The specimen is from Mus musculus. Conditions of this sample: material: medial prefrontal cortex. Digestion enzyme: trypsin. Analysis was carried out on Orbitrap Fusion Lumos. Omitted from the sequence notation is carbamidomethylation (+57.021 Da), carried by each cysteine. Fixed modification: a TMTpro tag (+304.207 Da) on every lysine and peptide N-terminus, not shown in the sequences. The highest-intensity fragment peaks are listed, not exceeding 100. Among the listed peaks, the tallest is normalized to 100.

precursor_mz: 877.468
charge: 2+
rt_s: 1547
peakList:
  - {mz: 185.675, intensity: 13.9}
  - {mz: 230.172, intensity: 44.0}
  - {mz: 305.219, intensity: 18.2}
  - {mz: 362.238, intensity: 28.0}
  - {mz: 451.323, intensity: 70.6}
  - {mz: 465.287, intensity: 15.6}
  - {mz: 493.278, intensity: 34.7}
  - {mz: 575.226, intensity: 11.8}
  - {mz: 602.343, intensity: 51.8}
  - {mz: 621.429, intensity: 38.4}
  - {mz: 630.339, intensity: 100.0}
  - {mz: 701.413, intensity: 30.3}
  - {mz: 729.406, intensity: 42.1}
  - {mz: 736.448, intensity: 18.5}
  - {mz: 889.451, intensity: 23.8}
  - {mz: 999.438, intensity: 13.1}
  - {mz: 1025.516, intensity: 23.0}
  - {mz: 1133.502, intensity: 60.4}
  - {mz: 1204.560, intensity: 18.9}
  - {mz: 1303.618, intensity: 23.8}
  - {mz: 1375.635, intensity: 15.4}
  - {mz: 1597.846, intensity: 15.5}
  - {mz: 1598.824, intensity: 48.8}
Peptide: GMHVCEDAVK [99%]
Formula: C62[13C]14H126N16[15N]4O22S2
Share of listed intensity explained: 76%
Cleavages seen: 9 of 9
Species: Mus musculus
Fragment ions:
- 362.24: b1
- 451.32: y1
- 465.29: a2
- 493.28: b2
- 602.34: a3
- 621.43: y3
- 630.34: b3
- 701.41: a4
- 729.41: b4
- 736.45: y4
- 889.45: b5
- 1025.52: y6
- 1133.50: b7
- 1204.56: b8
- 1303.62: b9